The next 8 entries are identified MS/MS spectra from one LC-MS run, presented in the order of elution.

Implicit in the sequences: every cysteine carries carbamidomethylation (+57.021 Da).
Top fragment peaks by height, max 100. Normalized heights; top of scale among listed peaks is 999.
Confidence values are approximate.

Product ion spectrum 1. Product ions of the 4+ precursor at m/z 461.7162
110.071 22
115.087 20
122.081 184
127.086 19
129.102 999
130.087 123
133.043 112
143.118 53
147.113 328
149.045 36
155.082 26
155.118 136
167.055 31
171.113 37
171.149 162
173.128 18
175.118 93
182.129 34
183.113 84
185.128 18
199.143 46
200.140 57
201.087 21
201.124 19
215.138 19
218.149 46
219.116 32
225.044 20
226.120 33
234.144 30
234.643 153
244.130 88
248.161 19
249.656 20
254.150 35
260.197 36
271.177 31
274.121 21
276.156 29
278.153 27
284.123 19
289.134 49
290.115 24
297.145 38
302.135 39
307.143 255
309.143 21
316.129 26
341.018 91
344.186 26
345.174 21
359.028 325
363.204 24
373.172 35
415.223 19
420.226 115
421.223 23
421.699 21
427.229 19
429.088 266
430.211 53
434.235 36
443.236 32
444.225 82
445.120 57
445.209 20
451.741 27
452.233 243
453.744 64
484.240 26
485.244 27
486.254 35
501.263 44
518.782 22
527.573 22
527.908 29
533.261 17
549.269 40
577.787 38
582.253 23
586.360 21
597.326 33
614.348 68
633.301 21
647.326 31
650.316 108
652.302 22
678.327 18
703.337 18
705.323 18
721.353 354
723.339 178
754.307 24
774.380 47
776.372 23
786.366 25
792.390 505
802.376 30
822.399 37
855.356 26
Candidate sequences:
1. M[+15.9949]VQDAEANKEEDHRR (85%)
Monoisotopic mass: 1842.8279 Da
Matched intensity: 7%
Precursor neutral mass: 1842.836 Da
Order not fixed by the main ion series: M1-E6, A7-N8, K9-D12, H13-R14
What each peak is: y1 +R 175.12; y3^2 +HR 234.64; y7^2 485.24; y9^2 +AN 577.79; y8-H2O^2 533.26; y10-H2O^2 633.30; b2-CH4SO 183.11; a2 219.12; H immonium 110.07
Looks chimeric with: KAATELCK (2+), giving y1 147.11; b2 200.14; b3 271.18; y2 307.14; y3 420.23; y4 549.27; b6 614.35; y5 650.32; y6 721.35; b7 774.38; y7 792.39

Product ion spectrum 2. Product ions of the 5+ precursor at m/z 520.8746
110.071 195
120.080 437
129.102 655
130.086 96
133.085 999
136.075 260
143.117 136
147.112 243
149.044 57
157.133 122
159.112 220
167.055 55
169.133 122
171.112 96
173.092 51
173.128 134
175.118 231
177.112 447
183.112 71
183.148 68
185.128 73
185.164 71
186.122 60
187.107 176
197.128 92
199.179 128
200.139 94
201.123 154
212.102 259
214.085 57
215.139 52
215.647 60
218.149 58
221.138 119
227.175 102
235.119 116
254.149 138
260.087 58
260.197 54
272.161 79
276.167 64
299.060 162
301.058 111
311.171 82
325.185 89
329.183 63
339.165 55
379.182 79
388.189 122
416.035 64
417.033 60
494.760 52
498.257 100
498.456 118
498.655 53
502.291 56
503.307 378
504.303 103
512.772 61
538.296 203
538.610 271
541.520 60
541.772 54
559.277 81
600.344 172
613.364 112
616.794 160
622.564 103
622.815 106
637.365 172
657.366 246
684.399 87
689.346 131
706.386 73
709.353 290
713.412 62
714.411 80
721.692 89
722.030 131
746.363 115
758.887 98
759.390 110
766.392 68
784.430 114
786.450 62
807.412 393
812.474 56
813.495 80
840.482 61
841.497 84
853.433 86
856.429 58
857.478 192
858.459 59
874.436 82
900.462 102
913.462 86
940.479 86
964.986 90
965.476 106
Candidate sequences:
1. IPNLPHESVPVGKDESENVEVRR (99%)
Monoisotopic mass: 2599.3354 Da
Matched intensity: 22%
Precursor neutral mass: 2599.337 Da
Order not fixed by the main ion series: P2-N3, S8-V9, G12-K13, S16-E20, V21-R22
What each peak is: y1 +R 175.12; y3^2 +VR 215.65; y8^2 494.76; y9^2 +E 559.28; y10^2 +D 616.79; y12^2 +GK 709.35; y13^2 +V 758.89; y14^2 +P 807.41; y14^3 538.61; y16^2 +SV 900.46; y17^2 +E 964.99; y18^3 +H 689.35; y19^3 +P 721.69; y20^3 +L 759.39; y22^5 +PN 498.26; b3 +IPN 325.19; a2 183.15; H immonium 110.07; y22^5 iso1 498.46; y22^5 iso2 498.66; y19^3 iso1 722.03

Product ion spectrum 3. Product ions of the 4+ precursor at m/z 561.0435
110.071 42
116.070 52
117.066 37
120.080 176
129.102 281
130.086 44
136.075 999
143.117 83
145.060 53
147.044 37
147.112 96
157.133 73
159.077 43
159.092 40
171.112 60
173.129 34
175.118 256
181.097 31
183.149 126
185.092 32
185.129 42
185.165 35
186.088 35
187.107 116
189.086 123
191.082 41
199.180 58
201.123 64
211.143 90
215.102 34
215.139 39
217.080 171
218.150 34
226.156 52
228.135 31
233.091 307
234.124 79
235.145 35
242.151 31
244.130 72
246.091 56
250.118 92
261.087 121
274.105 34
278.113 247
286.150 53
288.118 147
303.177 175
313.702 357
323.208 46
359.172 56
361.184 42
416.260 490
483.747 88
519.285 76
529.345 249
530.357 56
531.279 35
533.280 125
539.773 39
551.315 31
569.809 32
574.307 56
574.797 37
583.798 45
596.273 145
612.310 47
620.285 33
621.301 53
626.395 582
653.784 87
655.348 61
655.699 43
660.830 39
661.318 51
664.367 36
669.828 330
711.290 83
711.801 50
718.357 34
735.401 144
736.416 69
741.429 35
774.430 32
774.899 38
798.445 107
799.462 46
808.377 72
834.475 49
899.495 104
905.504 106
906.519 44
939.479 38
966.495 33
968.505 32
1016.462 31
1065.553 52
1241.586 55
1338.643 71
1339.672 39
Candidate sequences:
1. YNPPKVEGKDDVTGDPLIQR (90%)
Monoisotopic mass: 2240.1437 Da
Matched intensity: 49%
Precursor neutral mass: 2240.145 Da
Order not fixed by the main ion series: Y1-N2, P3-V12
What each peak is: y1 +R 175.12; y2 +Q 303.18; y3 +I 416.26; y4 +L 529.35; y5 +P 626.40; y5^2 313.70; y6 +D 741.43; y7 +G 798.45; y8 +T 899.50; y18^3 655.35; b2 +YN 278.11; b15^2 808.38; y2-NH3 286.15; y12-NH3 1339.67; b2-NH3 261.09; a2 250.12; int. TG 159.08; int. VT-CO 173.13; int. PL-CO 183.15; int. DV-CO 187.11; int. VT 201.12; int. PL 211.14; int. DV 215.10; int. PK 226.16; int. IQ 242.15; int. KD 244.13; int. TGD 274.11; int. PPK 323.21; int. PPKVE 551.32; Y immonium 136.08

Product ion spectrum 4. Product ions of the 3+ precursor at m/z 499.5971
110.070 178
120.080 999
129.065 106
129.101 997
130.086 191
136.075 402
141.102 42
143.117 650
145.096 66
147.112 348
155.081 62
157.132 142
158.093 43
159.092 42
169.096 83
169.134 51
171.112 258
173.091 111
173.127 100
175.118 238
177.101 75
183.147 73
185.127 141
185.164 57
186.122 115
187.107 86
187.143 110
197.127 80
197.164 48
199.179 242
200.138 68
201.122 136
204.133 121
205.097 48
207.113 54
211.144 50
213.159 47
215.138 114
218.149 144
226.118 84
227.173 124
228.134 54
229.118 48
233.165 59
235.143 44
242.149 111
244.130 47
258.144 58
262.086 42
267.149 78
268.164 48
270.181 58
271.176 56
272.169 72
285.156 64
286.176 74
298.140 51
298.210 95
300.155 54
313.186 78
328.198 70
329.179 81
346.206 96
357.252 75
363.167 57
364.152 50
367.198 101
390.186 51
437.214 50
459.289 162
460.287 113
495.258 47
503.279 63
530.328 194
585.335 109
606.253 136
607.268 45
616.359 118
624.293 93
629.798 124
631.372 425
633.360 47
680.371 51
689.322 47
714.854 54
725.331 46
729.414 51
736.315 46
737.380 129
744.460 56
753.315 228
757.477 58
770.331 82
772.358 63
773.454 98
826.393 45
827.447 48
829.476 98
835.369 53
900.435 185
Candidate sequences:
1. M[+15.9949]NKSEFITALQAK (99%)
Monoisotopic mass: 1495.7705 Da
Matched intensity: 38%
Precursor neutral mass: 1495.769 Da
Order not fixed by the main ion series: M1-N2, K3-E5
What each peak is: y1 +K 147.11; y2 +A 218.15; y3 +Q 346.21; y4 +L 459.29; y5 +A 530.33; y6 +T 631.37; y7 +I 744.46; b2 +M[+15.9949]N 262.09; b5 +KSE 606.25; b6 +F 753.32; y1-H2O 129.10; y1-NH3 130.09; y2-H2O 200.14; y2-NH3 201.12; y3-H2O 328.20; y3-NH3 329.18; b6-CH4SO 689.32; int. ITA-H2O 268.16; int. ITA 286.18; int. ALQ 313.19; F immonium 120.08

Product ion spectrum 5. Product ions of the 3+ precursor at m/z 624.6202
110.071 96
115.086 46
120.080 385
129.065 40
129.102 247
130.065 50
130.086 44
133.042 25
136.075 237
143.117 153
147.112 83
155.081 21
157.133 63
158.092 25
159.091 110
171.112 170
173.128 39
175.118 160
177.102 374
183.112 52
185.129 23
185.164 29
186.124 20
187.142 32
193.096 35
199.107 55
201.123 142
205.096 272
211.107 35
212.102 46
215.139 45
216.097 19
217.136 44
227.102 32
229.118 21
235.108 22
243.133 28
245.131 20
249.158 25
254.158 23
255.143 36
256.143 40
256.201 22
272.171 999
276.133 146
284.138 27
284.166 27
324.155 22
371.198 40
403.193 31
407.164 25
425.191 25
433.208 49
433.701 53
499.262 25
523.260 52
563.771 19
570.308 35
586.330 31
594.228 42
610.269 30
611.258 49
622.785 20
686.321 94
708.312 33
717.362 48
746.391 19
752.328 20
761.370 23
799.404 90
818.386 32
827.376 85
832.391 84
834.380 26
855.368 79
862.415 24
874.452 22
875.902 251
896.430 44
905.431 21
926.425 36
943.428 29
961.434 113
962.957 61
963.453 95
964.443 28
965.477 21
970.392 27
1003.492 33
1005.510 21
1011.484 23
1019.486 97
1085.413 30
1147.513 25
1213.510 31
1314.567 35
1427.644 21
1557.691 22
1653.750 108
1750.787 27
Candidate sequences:
1. QCKPNPWEDFAQSHK (99%)
Monoisotopic mass: 1870.8421 Da
Matched intensity: 26%
Precursor neutral mass: 1870.839 Da
Order not fixed by the main ion series: Q1-N5, F10-A11, S13-H14
What each peak is: y1 +K 147.11; y3 +SH 371.20; y4 +Q 499.26; y6 +FA 717.36; y7 +D 832.39; y8 +E 961.43; y9 +W 1147.51; y10^2 +P 622.79; y1-H2O 129.10; y1-NH3 130.09; y3-H2O^2 177.10; y8-H2O 943.43; b5-H2O 610.27; b5-NH3 611.26; b6-NH3 708.31; H immonium 110.07; F immonium 120.08; C(cam) immonium 133.04; W immonium 159.09

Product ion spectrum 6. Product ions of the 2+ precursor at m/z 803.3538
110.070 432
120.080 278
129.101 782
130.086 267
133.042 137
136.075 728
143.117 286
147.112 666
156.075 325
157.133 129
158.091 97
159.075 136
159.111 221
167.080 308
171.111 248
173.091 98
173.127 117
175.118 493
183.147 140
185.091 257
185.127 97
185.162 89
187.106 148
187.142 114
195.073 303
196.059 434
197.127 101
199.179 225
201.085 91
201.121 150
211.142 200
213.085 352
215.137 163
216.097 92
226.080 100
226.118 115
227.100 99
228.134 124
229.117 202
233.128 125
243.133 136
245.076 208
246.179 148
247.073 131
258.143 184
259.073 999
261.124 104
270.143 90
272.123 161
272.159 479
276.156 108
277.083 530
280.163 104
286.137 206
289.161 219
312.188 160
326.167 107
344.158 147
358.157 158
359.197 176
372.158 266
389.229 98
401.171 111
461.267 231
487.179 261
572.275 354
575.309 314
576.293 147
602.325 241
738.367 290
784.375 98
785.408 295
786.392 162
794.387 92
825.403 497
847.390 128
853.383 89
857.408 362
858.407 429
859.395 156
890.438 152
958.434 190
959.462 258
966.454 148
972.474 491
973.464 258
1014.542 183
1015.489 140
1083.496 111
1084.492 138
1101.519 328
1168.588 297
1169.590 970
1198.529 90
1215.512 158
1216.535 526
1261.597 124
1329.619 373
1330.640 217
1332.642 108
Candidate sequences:
1. EM[+15.9949]LDEFSYNSQVK (90%)
Monoisotopic mass: 1604.7028 Da
Matched intensity: 37%
Precursor neutral mass: 1604.693 Da
Order not fixed by the main ion series: E1-M2, S10-Q11
What each peak is: y1 +K 147.11; y2 +V 246.18; y4 +SQ 461.27; y5 +N 575.31; y6 +Y 738.37; y7 +S 825.40; y8 +F 972.47; y9 +E 1101.52; y10 +D 1216.54; y11 +L 1329.62; b2 +EM[+15.9949] 277.08; y1-H2O 129.10; y1-NH3 130.09; y9-H2O 1083.50; y9-NH3 1084.49; y10-H2O 1198.53; b2-CH4SO 213.09; b2-H2O 259.07; b3-CH4SO 326.17; b3-H2O 372.16; b4-H2O 487.18; int. LDE 358.16; F immonium 120.08; Y immonium 136.08

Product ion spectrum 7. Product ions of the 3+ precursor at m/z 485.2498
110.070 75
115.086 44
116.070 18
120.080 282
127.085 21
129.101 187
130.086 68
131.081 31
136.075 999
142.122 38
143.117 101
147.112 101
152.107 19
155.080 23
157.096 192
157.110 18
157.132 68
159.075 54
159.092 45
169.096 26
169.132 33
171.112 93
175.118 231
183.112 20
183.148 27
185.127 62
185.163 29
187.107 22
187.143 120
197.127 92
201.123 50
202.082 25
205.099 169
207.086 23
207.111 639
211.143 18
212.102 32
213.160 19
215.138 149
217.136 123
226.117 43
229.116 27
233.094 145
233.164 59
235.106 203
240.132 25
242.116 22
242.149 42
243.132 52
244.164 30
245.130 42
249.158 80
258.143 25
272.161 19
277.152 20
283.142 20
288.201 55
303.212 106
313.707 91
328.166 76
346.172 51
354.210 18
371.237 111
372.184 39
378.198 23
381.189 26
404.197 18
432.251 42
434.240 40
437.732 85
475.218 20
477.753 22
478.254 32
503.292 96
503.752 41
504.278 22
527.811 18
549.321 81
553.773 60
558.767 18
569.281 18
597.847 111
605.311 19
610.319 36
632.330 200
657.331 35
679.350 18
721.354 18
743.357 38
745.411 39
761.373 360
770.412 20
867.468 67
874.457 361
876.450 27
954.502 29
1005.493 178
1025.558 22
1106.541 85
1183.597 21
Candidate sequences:
1. AYLTMLEEAEKR (99%)
Monoisotopic mass: 1452.7283 Da
Matched intensity: 60%
Precursor neutral mass: 1452.728 Da
Order not fixed by the main ion series: A1-Y2
What each peak is: y1 +R 175.12; y2 +K 303.21; y2^2 152.11; y3 +E 432.25; y4 +A 503.29; y5 +E 632.33; y6 +E 761.37; y6^2 381.19; y7 +L 874.46; y7^2 437.73; y8 +M 1005.49; y9 +T 1106.54; y9^2 553.77; y10^2 +L 610.32; b2 +AY 235.11; y6-H2O 743.36; y6-H2O^2 372.18; a2 207.11; int. LT-CO 187.14; int. LT-H2O 197.13; int. TM-CO 205.10; int. LT 215.14; int. ML-CO 217.14; int. TM 233.09; int. EK-H2O 240.13; int. LE 243.13; int. ML 245.13; int. YL-CO 249.16; int. EK 258.14; int. YL 277.15; int. YLT 378.20; int. TMLE 475.22; Y immonium 136.08

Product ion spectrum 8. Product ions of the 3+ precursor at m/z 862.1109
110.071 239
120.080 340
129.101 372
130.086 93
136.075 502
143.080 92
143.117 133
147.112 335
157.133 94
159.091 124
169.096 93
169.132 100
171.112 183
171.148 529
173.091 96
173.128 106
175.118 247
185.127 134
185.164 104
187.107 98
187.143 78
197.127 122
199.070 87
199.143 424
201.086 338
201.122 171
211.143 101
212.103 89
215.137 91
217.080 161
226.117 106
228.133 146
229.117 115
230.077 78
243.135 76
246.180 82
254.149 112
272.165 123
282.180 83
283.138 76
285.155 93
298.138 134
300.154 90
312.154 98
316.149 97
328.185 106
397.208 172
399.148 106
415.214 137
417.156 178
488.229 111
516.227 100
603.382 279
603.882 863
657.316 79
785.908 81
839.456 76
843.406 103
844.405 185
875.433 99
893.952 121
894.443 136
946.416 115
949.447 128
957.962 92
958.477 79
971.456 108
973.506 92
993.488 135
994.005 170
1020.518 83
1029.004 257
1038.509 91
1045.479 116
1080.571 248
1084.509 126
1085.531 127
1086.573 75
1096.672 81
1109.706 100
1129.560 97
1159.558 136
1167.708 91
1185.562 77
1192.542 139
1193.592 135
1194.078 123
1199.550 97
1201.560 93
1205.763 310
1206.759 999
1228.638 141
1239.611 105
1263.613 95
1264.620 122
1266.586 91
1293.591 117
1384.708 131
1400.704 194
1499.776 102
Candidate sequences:
1. VVESIAAQSEAVGDQFEKIEHVAK (90%)
Monoisotopic mass: 2583.3180 Da
Matched intensity: 30%
Precursor neutral mass: 2583.311 Da
Order not fixed by the main ion series: S9-E10, G13-A23
What each peak is: y1 +K 147.11; y12 1400.70; y13 +V 1499.78; y14^2 +A 785.91; y16^2 +SE 893.95; y17^2 +Q 957.96; y18^2 +A 993.49; y19^2 +A 1029.00; y22^2 +ESI 1193.59; b2 +VV 199.14; b3 +E 328.19; b4 +S 415.21; b11 1085.53; y1-H2O 129.10; y1-NH3 130.09; y2-NH3 201.12; y17-NH3^2 949.45; b4-H2O 397.21; a2 171.15; int. AVG 228.13; int. VES-H2O 298.14; int. EAV 300.15; int. VES 316.15; H immonium 110.07; F immonium 120.08

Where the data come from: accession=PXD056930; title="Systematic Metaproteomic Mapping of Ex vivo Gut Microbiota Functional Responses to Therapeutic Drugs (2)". Digestion was done with trypsin. The mass spectrometer used was Orbitrap Exploris 480, with HCD as the fragmentation method.